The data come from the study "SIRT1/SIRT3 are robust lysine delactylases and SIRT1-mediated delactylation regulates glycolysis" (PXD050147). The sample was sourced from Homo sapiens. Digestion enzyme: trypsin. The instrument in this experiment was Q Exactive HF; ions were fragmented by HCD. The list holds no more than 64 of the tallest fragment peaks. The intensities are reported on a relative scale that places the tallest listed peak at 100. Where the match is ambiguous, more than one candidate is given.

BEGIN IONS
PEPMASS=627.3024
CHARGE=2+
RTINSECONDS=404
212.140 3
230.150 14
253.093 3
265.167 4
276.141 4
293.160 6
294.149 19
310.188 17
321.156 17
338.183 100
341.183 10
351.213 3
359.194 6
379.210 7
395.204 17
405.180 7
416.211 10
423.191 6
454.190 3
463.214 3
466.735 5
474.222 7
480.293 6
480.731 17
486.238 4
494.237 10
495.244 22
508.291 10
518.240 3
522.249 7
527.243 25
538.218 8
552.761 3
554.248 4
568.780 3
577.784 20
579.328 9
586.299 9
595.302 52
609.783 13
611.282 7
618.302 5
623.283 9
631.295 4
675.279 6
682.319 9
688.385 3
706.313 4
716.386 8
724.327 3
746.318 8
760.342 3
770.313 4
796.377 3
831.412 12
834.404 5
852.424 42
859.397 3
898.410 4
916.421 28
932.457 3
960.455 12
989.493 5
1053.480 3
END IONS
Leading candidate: K(lac)HGLAHDEM(ox)K, 0.90
Modified residues: lactylation on K1 and oxidation on M9
Monoisotopic mass: 1252.5870 Da
Precursor mass error: +2.6 ppm
Intensity explained: 79%
Species: Homo sapiens
Neutral mass: 1252.590 Da
Residues whose order the peaks leave open: none
Ions assigned: 338.18 b2 | 595.30 precursor-CH4SO 2+ | 852.42 y8-CH4SO | 916.42 y8 | 527.24 y9 2+ | 495.24 y9-CH4SO 2+ | 294.15 y2 | 480.73 b8 2+ | 395.20 b3 | 310.19 a2 | 321.16 b2-NH3 | 230.15 y2-CH4SO | 831.41 b7 | 960.46 b8 | 416.21 b7 2+ | 508.29 b4 | 579.33 b5 | 682.32 y6-CH4SO | 746.32 y6 | 716.39 b6 | 538.22 y4 | 405.18 y3-H2O | 474.22 y4-CH4SO | 611.28 y5-CH4SO | 379.21 internal-HGLA | 675.28 y5 | 480.29 a4 | 359.19 y3-CH4SO | 423.19 y3 | 618.30 precursor-H2O 2+ | 554.25 b9 2+ | 898.41 y8-H2O | 276.14 y2-H2O | 688.39 a6 | 1053.48 y9 | 932.46 a8 | 859.40 y7 | 518.24 y9-H2O 2+ | 253.09 internal-HD